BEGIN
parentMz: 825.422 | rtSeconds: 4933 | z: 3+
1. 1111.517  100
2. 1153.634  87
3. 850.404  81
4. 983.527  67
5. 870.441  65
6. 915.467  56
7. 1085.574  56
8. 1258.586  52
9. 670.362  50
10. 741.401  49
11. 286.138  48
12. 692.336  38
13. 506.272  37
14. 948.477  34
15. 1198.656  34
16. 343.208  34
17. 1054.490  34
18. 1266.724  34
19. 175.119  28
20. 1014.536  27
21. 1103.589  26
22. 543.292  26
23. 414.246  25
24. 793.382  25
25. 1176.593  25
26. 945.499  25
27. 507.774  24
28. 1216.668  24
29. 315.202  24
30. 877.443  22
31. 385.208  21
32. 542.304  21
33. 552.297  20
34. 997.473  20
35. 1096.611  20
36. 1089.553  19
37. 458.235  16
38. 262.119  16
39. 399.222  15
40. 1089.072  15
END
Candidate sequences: {"EPAPGRPVEVALFGGFGTGEYPAR": "secure, 99%"}
Elemental formula: C113H168N30O33
Share of listed intensity explained: 55%
Cleavages seen: 11 of 23
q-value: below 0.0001
Taxon: Myxococcus xanthus
Neutral mass: 2473.244 Da
Order not fixed by the main ion series: E1-A11, G19-E20, P22-A23
Fragment assignments: y11 (1111.517) | y8 (850.404) | b9-H2O (915.467) | b11-H2O (1085.574) | y12 (1258.586) | y6 (692.336) | y4 (506.272) | b12-H2O (1198.656) | y3 (343.208) | y10 (1054.490) | y1 (175.119) | b10-H2O (1014.536) | b11 (1103.589) | b11-H2O++ (543.292) | y7 (793.382) | b10-H2O++ (507.774) | b12 (1216.668) | b11++ (552.297) | y9 (997.473) | b9-H2O++ (458.235) | internal FGG (262.119) | internal VEVA (399.222)

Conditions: The origin of the sample is Myxococcus xanthus DK 1622. Sample details: strain: DK1622 derivative. Protease for the digest: trypsin. Note that the instrument was Q Exactive.